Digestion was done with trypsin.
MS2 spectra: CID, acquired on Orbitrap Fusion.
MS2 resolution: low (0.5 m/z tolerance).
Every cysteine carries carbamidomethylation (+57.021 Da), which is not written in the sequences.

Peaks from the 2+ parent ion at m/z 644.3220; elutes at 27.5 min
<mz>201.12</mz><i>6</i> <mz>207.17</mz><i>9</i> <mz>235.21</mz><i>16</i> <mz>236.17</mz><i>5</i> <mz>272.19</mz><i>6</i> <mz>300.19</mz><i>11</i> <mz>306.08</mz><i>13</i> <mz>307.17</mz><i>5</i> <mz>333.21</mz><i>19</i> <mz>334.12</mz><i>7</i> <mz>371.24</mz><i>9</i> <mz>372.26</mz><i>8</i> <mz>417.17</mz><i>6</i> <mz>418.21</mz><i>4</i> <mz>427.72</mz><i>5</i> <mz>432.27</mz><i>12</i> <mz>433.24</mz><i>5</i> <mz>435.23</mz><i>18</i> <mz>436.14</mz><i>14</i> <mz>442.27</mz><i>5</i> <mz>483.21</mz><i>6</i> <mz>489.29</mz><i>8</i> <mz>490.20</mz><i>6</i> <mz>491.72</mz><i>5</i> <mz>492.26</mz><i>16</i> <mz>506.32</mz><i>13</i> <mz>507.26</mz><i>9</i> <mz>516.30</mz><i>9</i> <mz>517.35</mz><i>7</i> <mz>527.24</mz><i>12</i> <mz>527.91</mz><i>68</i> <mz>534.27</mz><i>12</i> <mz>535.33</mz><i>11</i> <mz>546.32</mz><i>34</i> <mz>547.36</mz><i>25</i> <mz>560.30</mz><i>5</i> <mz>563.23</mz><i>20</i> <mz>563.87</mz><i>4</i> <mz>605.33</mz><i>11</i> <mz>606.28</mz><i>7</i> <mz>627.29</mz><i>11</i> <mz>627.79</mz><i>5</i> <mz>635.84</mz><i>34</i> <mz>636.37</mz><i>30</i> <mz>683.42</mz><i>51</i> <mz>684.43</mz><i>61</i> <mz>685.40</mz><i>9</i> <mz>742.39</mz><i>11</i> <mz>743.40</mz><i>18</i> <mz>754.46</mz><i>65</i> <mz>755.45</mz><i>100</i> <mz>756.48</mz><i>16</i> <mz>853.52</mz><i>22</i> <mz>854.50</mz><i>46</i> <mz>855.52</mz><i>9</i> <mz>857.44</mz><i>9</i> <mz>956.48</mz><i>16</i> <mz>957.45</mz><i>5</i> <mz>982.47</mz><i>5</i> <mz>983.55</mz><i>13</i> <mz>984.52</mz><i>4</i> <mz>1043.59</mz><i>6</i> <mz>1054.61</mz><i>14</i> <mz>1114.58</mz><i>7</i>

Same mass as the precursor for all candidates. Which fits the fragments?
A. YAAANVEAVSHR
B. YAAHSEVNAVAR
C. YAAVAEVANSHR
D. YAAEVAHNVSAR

It is D, YAAEVAHNVSAR.

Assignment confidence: 0.99
Peak identities: {"a2": 207.17, "b2": 235.21, "b3": 306.08, "y3": 333.21, "b4-H2O": 417.17, "y4": 432.27, "b4": 435.23, "y9++": 491.72, "a5": 506.32, "b5-H2O": 516.30, "y10++": 527.24, "b5": 534.27, "y5": 546.32, "b6": 605.33, "y6": 683.42, "b7": 742.39, "y7": 754.46, "y8": 853.52, "y9": 982.47}